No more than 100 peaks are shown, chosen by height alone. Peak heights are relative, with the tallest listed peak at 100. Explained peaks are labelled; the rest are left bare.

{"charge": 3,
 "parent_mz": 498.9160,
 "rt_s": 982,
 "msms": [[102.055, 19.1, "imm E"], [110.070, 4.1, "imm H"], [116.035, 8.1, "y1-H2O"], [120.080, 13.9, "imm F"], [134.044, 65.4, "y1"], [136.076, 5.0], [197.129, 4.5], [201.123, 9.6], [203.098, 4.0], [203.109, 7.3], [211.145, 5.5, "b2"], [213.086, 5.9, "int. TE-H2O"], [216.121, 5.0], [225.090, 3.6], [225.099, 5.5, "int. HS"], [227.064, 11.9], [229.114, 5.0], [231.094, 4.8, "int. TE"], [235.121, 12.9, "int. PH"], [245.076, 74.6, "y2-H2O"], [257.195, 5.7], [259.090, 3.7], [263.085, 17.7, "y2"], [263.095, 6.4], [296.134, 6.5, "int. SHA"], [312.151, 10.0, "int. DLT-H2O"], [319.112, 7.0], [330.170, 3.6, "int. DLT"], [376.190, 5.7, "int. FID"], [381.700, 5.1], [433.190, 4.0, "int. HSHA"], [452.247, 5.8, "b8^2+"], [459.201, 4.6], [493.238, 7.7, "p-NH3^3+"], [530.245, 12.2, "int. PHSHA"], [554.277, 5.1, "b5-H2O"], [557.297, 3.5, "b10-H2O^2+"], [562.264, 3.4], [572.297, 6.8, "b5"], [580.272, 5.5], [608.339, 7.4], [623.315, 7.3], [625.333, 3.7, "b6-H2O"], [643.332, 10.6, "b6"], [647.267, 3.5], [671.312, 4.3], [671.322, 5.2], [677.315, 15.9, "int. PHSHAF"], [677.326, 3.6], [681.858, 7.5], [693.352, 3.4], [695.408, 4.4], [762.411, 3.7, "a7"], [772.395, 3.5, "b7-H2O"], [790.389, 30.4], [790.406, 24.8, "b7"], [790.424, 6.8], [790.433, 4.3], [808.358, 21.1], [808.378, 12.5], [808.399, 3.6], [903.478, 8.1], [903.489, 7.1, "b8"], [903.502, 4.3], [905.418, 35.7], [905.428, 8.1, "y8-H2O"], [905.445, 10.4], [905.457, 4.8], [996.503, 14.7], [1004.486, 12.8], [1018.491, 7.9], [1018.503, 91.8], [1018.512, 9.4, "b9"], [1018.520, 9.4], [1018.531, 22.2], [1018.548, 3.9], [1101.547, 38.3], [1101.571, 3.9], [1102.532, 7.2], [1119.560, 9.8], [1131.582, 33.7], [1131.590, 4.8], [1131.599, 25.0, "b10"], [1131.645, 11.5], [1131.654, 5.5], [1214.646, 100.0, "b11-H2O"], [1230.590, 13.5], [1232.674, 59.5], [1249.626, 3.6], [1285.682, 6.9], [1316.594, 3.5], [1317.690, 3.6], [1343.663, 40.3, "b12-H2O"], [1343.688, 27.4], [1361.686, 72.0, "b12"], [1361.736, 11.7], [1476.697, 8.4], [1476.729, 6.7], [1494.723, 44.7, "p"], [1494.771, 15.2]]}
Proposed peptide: IPHSHAFIDLTED [99%]
Modifications: none
Monoisotopic mass: 1493.7151 Da
Mass error: +7.4 ppm
Share of listed intensity explained: 48%
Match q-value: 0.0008
From protein: T-cell immunomodulatory protein (ITFG1, Q8TB96)
Protein positions: 203-215
Species: Homo sapiens

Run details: Sample origin: Homo sapiens. The sample: run type: fraction series; strain: IHW09061; material: HLA-homozygous B lymphoblastoid cells; medium: RPMI with 15% fetal bovine serum and sodium pyruvate; extract: HLA-DQ-bound peptides (SPVL3 antibody affinity eluate); fraction: RP-HPLC fraction 21. Measurement was carried out with no protease digestion. Mass spectrometer: TripleTOF 5600.